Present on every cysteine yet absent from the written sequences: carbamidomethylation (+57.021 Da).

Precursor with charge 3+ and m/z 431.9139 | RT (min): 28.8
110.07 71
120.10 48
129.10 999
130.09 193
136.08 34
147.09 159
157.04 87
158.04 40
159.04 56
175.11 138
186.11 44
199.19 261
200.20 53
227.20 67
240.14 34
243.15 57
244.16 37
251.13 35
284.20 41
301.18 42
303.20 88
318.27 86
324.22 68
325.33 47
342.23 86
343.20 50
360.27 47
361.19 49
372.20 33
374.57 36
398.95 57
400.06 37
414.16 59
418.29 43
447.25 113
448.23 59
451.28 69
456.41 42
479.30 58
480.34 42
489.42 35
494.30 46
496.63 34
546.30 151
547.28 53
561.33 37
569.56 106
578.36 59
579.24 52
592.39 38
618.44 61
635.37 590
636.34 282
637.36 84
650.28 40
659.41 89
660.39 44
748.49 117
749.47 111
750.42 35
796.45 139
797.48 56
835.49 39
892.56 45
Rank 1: GVGGKVHIGADGVK 0.99
Molecular formula: C56H96N18O17
Theoretical neutral mass: 1292.7201 Da
Explained intensity: 55%
Bonds covered: 9 of 13
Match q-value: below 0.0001
Taxon: Mus musculus
Measured neutral mass: 1292.720 Da
Order taken from the database: G1-V2, K5-V6, G12-V13
Peak assignments:
- 110.07: imm(H)
- 129.10: a2 or y1-H2O
- 147.09: y1
- 157.04: b2
- 186.11: a3
- 303.20: y3
- 318.27: b7²⁺
- 342.23: y10³⁺
- 418.29: y4
- 489.42: y5
- 546.30: y6
- 547.28: y6 13C
- 569.56: y12²⁺
- 635.37: b7
- 636.34: b7 13C
- 659.41: y7
- 660.39: y7 13C
- 748.49: b8
- 796.45: y8
- 797.48: y8 13C

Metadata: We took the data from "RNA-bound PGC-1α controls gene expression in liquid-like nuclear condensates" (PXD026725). The origin of the sample is Mus musculus. Digestion was done with trypsin. Fragment tolerance: 0.5 m/z.